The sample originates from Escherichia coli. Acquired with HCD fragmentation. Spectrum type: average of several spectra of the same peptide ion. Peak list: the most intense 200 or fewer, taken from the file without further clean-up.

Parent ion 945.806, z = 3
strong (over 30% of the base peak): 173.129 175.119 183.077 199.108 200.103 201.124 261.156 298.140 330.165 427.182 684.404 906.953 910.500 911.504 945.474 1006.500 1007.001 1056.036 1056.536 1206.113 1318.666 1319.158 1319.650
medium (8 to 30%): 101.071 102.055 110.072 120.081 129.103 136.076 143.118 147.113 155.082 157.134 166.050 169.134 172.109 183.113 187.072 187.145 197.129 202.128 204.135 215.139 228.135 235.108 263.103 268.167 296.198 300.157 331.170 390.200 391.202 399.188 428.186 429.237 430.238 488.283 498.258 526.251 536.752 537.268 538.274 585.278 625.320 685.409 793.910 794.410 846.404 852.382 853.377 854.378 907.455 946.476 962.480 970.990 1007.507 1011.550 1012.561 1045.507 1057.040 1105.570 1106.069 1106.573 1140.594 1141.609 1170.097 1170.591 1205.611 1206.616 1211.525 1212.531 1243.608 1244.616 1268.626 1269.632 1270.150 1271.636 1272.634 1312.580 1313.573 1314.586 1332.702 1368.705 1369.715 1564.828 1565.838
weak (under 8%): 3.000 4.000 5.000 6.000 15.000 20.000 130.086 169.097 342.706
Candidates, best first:
* AQPEAEVVAQPEPVVEETPEPVAIER with a sodium ion in place of a proton (+21.982 Da) (unlocalised), 99%
Source protein: Signal recognition particle receptor FtsY (ftsY, P10121)
Marked peaks: 175.119 -> y(1) | 1319.158 -> y(24)²⁺+i | 910.500 -> y(8) | 684.404 -> y(6) | 1318.666 -> y(24)²⁺ | 200.103 -> b(2) | 1319.650 -> y(24)²⁺+2i | 427.182 -> int PEAE | 298.140 -> int PEA | 199.108 -> int TP | 183.077 -> b(2)-NH3 | 1206.113 -> y(22)²⁺+i | 1056.036 -> y(19)²⁺ | 1056.536 -> y(19)²⁺+i | 1006.500 -> y(18)²⁺ | 906.953 -> y(16)²⁺ | 911.504 -> y(8)+i | 1007.001 -> y(18)²⁺+i | 907.455 -> y(16)²⁺+i | 1205.611 -> y(22)²⁺ | 1106.069 -> y(20)²⁺+i | 526.251 -> int PEAEV | 1011.550 -> y(9) | 1105.570 -> y(20)²⁺ | 1269.632 -> y(11) | 1170.591 -> y(21)²⁺+i | 1140.594 -> y(10) | 197.129 -> int PV | 1206.616 -> y(22)²⁺+2i | 685.409 -> y(6)+i | 169.134 -> int PV-CO | 1368.705 -> y(12) | 1007.507 -> y(18)²⁺+2i | 296.198 -> int PVV | 1106.573 -> y(20)²⁺+2i | 1057.040 -> y(19)²⁺+2i | 1564.828 -> y(14) | 1170.097 -> y(21)²⁺ | 1369.715 -> y(12)+i | 268.167 -> int PVA | 1012.561 -> y(9)+i | 1565.838 -> y(14)+i | 488.283 -> y(4) | 970.990 -> y(17)²⁺ | 102.055 -> imm(E) | 300.157 -> int AEV | 172.109 -> a(2) | 625.320 -> int PEAEVV | 101.071 -> imm(Q) | 428.186 -> int PEAE+i | 1141.609 -> y(10)+i | 342.706 -> y(6)²⁺